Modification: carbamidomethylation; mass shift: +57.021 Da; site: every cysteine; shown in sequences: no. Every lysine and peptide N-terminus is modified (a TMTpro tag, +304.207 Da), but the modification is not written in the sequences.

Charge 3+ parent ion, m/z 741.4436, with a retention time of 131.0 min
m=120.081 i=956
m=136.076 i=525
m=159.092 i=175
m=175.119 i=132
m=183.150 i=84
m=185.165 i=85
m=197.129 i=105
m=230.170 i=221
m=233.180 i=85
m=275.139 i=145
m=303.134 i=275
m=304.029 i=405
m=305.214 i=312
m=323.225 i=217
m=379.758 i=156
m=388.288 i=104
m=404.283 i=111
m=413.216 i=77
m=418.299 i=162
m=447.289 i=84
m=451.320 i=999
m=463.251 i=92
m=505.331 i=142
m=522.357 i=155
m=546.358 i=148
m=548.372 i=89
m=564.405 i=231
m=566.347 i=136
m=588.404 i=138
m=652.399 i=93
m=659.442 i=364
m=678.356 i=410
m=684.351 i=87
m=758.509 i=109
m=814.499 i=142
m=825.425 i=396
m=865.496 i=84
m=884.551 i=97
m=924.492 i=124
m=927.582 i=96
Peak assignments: 305.214 intact tag, 447.289 b2, 451.320 y1, 546.358 b3, 566.347 y2, 659.442 b4, 758.509 b5, 865.496 y5
Possible identities: {"AAVIVGCIGVIAEVDK": "good, 90%"}
Mods: only the fixed ones
Chemical formula: C87[13C]14H174N20[15N]4O28S
Error: +4.0 ppm
Protein match: Urocanate hydratase (Uroc1, D3ZIC2)
Organism: Rattus norvegicus
Stretches of unproven order: A1-A2, G6-I11, A12-V14

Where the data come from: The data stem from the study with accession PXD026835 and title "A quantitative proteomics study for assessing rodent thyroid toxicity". Sample: Rattus norvegicus. The proteins were cleaved with trypsin. Instrument and fragmentation method: Q Exactive HF, HCD.